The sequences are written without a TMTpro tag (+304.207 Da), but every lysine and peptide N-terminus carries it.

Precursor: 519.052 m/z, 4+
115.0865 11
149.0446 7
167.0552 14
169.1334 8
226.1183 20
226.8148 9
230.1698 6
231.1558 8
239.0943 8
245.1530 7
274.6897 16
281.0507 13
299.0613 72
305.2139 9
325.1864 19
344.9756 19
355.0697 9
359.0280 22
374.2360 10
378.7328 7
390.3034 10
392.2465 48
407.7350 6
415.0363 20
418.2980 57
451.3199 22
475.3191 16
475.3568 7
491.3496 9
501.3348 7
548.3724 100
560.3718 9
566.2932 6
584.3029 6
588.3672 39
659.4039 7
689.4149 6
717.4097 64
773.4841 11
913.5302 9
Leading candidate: SPVEPVQSTAPQPK, probability 0.99
PTMs: only the fixed ones | Formula: C80[13C]14H155N19[15N]4O28 | Calculated monoisotopic mass: 2072.1763 Da | Intensity explained: 52% | Cleavages seen: 7 of 13 | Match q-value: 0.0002 | Precursor neutral mass: 2072.179 Da | Order not fixed by the main ion series: P2-V3, P5-V6, Q7-A10, P11-Q12
Assignments: 226.1183: PQ internal | 274.6897: y2++ | 305.2139: tag ion | 325.1864: PVQ internal | 378.7328: y4-NH3++ | 392.2465: b1 | 451.3199: y1 | 548.3724: y2 | 560.3718: a3 | 584.3029: PVQSTA internal | 588.3672: b3 | 659.4039: y3-NH3 | 689.4149: a4 | 717.4097: b4 | 773.4841: y4 | 913.5302: b6

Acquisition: The proteins underwent trypsin digestion. Acquired on Orbitrap Fusion Lumos.